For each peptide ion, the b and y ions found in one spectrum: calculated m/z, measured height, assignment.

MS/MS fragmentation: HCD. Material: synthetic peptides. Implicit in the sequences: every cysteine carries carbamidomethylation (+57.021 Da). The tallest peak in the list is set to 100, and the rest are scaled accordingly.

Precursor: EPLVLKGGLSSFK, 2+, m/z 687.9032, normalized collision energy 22
147.11,8[y(1)] 227.10,2[b(2)] 294.18,13[y(2)] 340.19,7[b(3)] 381.21,3[y(3)] 439.26,21[b(4)] 468.25,3[y(4)] 552.34,15[b(5)]
574.86,16[y(11)(2+)] 623.38,100[y(12)(2+)] 638.35,6[y(6)] 680.43,11[b(6)] 695.37,48[y(7)] 737.46,2[b(7)] 823.47,28[y(8)] 936.55,43[y(9)]
1035.62,11[y(10)] 1148.70,2[y(11)] 1228.69,6[b(12)]

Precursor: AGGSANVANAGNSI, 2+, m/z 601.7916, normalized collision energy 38
129.07,28[b(2)] 132.10,64[y(1)] 186.09,88[b(3)] 219.13,100[y(2)] 273.12,45[b(4)] 333.18,8[y(3)] 344.16,19[b(5)] 458.20,28[b(6)]
461.24,8[y(5)] 557.27,54[b(7)] 575.28,3[y(6)] 628.30,25[b(8)] 646.32,5[y(7)] 742.35,8[b(9)] 813.38,8[b(10)] 870.41,6[b(11)]

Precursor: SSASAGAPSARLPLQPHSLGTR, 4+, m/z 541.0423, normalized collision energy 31
175.07,29[b(2)] 175.12,5[y(1)] 246.11,10[b(3)] 333.14,6[b(4)] 333.19,3[y(3)] 335.69,4[y(6)(2+)] 384.21,37[y(7)(2+)] 404.18,3[b(5)]
446.27,4[y(4)] 448.24,1[y(8)(2+)] 472.23,1[b(11)(2+)] 511.63,1[y(14)(3+)] 533.30,15[y(5)] 543.98,93[y(15)(3+)] 553.31,2[y(10)(2+)] 567.66,14[y(16)(3+)]
586.66,65[y(17)(3+)] 609.85,1[y(11)(2+)] 610.34,51[y(18)(3+)] 639.35,37[y(19)(3+)] 663.03,11[y(20)(3+)] 670.36,6[y(6)] 687.90,1[y(12)(2+)] 692.04,1[y(21)(3+)]
723.42,2[y(13)(2+)] 766.94,8[y(14)(2+)] 767.42,40[y(7)] 815.46,100[y(15)(2+)] 850.98,5[y(16)(2+)] 879.49,21[y(17)(2+)] 895.47,3[y(8)] 915.01,4[y(18)(2+)]
958.53,1[y(19)(2+)]

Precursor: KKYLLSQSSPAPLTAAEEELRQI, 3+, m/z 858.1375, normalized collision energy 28
129.10,92[b(2)(2+)] 260.16,17[y(2)] 416.26,29[y(3)] 529.35,32[y(4)] 602.34,44[b(11)(2+)] 650.87,18[b(12)(2+)] 685.37,63[y(12)(2+)] 707.41,28[b(13)(2+)]
757.93,25[b(14)(2+)] 769.41,19[y(14)(2+)] 787.43,52[y(6)] 793.45,25[b(15)(2+)] 828.97,20[b(16)(2+)] 916.47,64[y(7)] 987.51,100[y(8)] 1035.58,34[b(9)]
1058.55,72[y(9)] 1157.13,19[b(21)(2+)] 1159.60,68[y(10)] 1203.67,69[b(11)] 1369.73,27[y(12)]

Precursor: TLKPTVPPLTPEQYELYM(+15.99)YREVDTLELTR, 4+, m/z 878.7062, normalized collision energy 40
175.12,75[y(1)] 215.14,33[b(2)] 276.17,10[y(2)] 369.23,28[b(7)(2+)] 389.25,32[y(3)] 417.76,11[b(8)(2+)] 440.29,16[b(4)] 518.29,9[y(4)]
640.40,100[b(6)] 697.87,12[y(11)(2+)] 732.43,99[y(6)] 834.51,8[b(8)] 847.45,16[y(7)] 852.92,9[y(13)(2+)] 909.46,14[y(14)(2+)] 946.52,13[y(8)]
947.59,6[b(9)] 973.98,11[y(15)(2+)] 1048.64,8[b(10)] 1055.51,22[y(16)(2+)] 1075.56,20[y(9)] 1119.54,9[y(17)(2+)] 1184.06,9[y(18)(2+)] 1232.59,15[y(19)(2+)]

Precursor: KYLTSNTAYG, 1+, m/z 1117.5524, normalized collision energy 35
239.10,26[y(2)] 292.17,31[b(2)] 310.14,6[y(3)] 405.25,100[b(3)] 411.19,8[y(4)] 506.30,84[b(4)] 593.33,50[b(5)] 707.37,58[b(6)]
808.42,52[b(7)] 826.39,13[y(8)] 879.46,85[b(8)] 989.46,4[y(9)] 1042.52,47[b(9)]

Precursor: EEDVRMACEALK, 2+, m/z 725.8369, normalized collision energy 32
147.11,100[y(1)] 259.09,5[b(2)] 260.20,41[y(2)] 331.23,28[y(3)] 374.12,7[b(3)] 460.28,6[y(4)] 496.20,7[b(8)(2+)] 539.28,97[y(9)(2+)]
560.72,12[b(9)(2+)] 596.24,8[b(10)(2+)] 596.79,7[y(10)(2+)] 629.29,9[b(5)] 661.32,14[y(11)(2+)] 691.34,9[y(6)] 822.38,7[y(7)] 831.37,9[b(7)]
978.49,5[y(8)] 991.40,12[b(8)] 1120.44,47[b(9)] 1191.48,78[b(10)] 1304.56,50[b(11)]

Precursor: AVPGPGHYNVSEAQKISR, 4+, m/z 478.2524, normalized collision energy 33
171.11,39[b(2)] 175.12,21[y(1)] 252.17,7[y(4)(2+)] 262.15,25[y(2)] 268.17,2[b(3)] 316.20,3[y(5)(2+)] 351.72,26[y(6)(2+)] 375.24,62[y(3)]
416.24,5[y(7)(2+)] 432.23,2[y(11)(3+)] 447.22,8[b(9)(2+)] 459.75,32[y(8)(2+)] 477.92,29[y(12)(3+)] 496.92,11[y(13)(3+)] 503.33,58[y(4)] 509.29,19[y(9)(2+)]
529.27,66[y(14)(3+)] 540.27,2[b(11)(2+)] 548.28,100[y(15)(3+)] 566.31,28[y(10)(2+)] 579.30,15[b(17)(3+)] 580.63,54[y(16)(3+)] 631.39,31[y(5)] 640.31,4[b(13)(2+)]
647.84,30[y(11)(2+)] 702.43,34[y(6)] 716.37,12[y(12)(2+)] 744.88,13[y(13)(2+)] 793.41,11[y(14)(2+)] 821.92,17[y(15)(2+)] 831.47,24[y(7)] 918.50,41[y(8)]
1017.57,8[y(9)] 1131.61,9[y(10)] 1294.68,5[y(11)]

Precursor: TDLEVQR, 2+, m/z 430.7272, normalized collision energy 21
175.12,20[y(1)] 217.08,78[b(2)] 303.18,19[y(2)] 322.69,25[y(5)(2+)] 330.17,22[b(3)] 402.25,44[y(3)] 459.21,12[b(4)] 531.29,67[y(4)]
644.37,100[y(5)] 759.40,18[y(6)]

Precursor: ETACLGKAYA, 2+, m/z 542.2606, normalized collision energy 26
231.10,20[b(2)] 253.12,44[y(2)] 302.13,5[b(3)] 324.16,5[y(3)] 391.70,22[y(7)(2+)] 427.22,11[y(8)(2+)] 452.25,8[y(4)] 462.17,7[b(4)]
477.74,4[y(9)(2+)] 497.74,6[b(9)(2+)] 509.27,100[y(5)] 575.25,7[b(5)] 622.36,60[y(6)] 632.27,3[b(6)] 760.37,8[b(7)] 782.39,46[y(7)]
831.40,61[b(8)] 853.42,54[y(8)] 994.47,10[b(9)]

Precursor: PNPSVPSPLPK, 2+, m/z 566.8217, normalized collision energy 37
147.11,7[y(1)] 212.10,84[b(2)] 244.17,68[y(2)] 309.16,2[b(3)] 319.70,5[y(6)(2+)] 357.25,2[y(3)] 454.30,38[y(4)] 461.27,6[y(9)(2+)]
495.26,2[b(5)] 541.33,9[y(5)] 638.39,100[y(6)] 737.46,14[y(7)] 776.39,1[b(8)] 824.49,17[y(8)] 921.54,55[y(9)] 1035.58,4[y(10)]